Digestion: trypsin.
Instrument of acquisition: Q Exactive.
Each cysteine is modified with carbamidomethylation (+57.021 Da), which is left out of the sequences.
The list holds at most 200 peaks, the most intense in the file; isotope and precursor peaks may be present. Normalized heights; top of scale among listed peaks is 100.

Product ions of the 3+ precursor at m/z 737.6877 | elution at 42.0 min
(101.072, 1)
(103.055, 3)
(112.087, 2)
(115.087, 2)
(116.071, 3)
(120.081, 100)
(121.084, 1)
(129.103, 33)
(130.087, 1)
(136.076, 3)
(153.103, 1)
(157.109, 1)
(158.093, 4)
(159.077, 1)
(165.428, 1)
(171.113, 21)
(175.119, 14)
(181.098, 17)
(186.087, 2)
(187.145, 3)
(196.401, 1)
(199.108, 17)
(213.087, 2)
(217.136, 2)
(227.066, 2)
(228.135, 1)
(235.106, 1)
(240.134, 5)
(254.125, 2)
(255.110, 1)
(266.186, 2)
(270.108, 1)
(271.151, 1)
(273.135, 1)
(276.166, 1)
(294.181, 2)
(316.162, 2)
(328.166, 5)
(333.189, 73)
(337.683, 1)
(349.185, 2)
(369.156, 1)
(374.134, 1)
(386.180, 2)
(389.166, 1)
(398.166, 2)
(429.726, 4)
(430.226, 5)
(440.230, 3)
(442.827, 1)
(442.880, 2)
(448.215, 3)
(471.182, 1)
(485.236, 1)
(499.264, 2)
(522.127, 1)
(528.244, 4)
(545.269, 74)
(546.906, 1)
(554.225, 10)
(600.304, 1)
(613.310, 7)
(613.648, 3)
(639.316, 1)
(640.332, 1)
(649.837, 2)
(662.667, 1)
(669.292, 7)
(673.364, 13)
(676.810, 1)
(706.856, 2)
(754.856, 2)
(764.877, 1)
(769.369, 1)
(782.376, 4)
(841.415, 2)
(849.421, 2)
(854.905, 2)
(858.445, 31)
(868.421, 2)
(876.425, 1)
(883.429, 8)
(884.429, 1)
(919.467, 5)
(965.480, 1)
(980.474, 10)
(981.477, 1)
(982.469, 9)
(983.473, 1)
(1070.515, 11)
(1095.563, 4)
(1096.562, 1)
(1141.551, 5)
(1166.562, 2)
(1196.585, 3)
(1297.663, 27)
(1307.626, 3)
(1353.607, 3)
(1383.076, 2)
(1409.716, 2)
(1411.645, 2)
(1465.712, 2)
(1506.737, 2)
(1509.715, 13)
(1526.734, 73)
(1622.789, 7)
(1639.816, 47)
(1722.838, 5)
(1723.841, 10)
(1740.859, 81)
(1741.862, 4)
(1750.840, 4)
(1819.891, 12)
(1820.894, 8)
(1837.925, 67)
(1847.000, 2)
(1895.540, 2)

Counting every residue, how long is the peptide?
Number of residues: 20.

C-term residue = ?
Arginine (R).

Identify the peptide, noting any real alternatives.
[Gln->pyro-Glu]-QDFPTINDRAPDGQKPDGTR
P(correct): 99%
Also possible: none

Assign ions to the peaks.
101.072 is immonium Q | 112.087 is immonium R-NH3 | 120.081 is immonium F | 121.084 is immonium F 13C | 157.109 is y1-H2O | 158.093 is y1-NH3 | 159.077 is internal-GT | 171.113 is internal-PT-CO | 175.119 is y1 | 181.098 is internal-PT-H2O | 186.087 is internal-GQ | 199.108 is internal-PT | 213.087 is internal-PD | 227.066 is b2 | 228.135 is internal-IN | 270.108 is internal-PDG | 273.135 is y5 2+ | 276.166 is y2 | 316.162 is y3-NH3 | 333.189 is y3 | 374.134 is b3 | 386.180 is internal-NDR | 398.166 is internal-PDGQ | 429.726 is y8 2+ | 448.215 is y4 | 499.264 is internal-INDR | 528.244 is y5-NH3 | 545.269 is y5 | 554.225 is b5-H2O | 613.310 is y17 3+ | 613.648 is y17 3+ 13C | 640.332 is y12-H2O 2+ | 673.364 is y6 | 706.856 is y13 2+ | 754.856 is y14-H2O 2+ | 841.415 is y8-NH3 | 858.445 is y8 | 919.467 is y17 2+ | 1070.515 is y10 | 1141.551 is y11 | 1297.663 is y12 | 1353.607 is b12 | 1509.715 is y14-NH3 | 1526.734 is y14 | 1622.789 is y15-NH3 | 1639.816 is y15 | 1722.838 is y16-H2O | 1723.841 is y16-NH3 | 1740.859 is y16 | 1741.862 is y16 13C | 1819.891 is y17-H2O | 1820.894 is y17-H2O 13C | 1837.925 is y17